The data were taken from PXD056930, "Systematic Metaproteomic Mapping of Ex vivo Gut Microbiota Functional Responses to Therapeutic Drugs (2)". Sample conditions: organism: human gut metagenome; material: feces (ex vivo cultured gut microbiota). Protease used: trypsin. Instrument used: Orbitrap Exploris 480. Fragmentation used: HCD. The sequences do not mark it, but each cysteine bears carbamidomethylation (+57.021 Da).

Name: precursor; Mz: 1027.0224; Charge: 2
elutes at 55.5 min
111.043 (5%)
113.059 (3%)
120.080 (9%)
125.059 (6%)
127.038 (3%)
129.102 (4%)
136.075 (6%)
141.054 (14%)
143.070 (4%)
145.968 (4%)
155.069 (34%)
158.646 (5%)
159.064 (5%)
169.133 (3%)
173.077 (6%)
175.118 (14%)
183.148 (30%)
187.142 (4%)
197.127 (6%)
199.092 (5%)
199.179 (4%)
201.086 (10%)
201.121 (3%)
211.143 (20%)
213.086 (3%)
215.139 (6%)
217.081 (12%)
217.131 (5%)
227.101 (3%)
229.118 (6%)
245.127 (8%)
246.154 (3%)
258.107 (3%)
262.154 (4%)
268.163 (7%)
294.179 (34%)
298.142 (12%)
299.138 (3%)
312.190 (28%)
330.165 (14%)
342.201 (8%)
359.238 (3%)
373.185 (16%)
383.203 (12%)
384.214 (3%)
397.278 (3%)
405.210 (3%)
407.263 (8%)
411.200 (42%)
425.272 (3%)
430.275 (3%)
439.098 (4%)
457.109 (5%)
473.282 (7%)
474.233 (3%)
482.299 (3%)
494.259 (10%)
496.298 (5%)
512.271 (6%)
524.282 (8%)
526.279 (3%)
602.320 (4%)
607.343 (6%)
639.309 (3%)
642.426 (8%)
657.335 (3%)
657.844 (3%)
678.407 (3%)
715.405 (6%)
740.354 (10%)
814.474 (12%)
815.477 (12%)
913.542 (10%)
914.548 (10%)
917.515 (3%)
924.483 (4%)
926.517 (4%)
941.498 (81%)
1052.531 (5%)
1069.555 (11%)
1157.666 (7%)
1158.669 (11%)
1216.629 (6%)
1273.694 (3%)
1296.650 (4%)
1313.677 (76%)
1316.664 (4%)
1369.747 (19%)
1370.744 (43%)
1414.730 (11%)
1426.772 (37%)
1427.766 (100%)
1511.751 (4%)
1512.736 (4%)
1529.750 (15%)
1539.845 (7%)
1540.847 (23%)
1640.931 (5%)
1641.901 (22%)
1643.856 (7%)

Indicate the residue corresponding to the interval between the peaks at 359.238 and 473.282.
They sit 114.044 apart, and that matches asparagine (N) (residue mass 114.043).

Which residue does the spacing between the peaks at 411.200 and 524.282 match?
Gap 113.082: leucine or isoleucine (L/I), residue mass 113.084.

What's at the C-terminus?
R, arginine.

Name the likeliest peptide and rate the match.
#1 [-17.0265]-QWIIDTPFQPELENAIR	99%

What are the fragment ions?
immonium F at 120.080; y1 at 175.118; internal-IDT at 330.165; internal-IID at 342.201; y3 at 359.238; internal-PFQ at 373.185; a3 at 383.203; b3 at 411.200; y4 at 473.282; internal-TPFQ at 474.233; b4 at 524.282; y9-H2O^2 at 526.279; y5 at 602.320; b5 at 639.309; y11^2 at 657.335; y6 at 715.405; b6 at 740.354; y8 at 941.498; y9-NH3 at 1052.531; y9 at 1069.555; y10 at 1216.629; y11-NH3 at 1296.650; y11 at 1313.677; y12 at 1414.730; y13-H2O at 1511.751; y13 at 1529.750

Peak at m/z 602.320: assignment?
At m/z 602.320 the ion is y5, which denotes the last 5 residues (ENAIR), charge 1+.

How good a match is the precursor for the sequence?
We calculate m/z 1027.0231, so the error is -0.7 ppm.

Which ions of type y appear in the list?
y1, y3, y4, y5, y6, y8, y9, y10, y11, y12 and y13.

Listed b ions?
b3, b4, b5 and b6.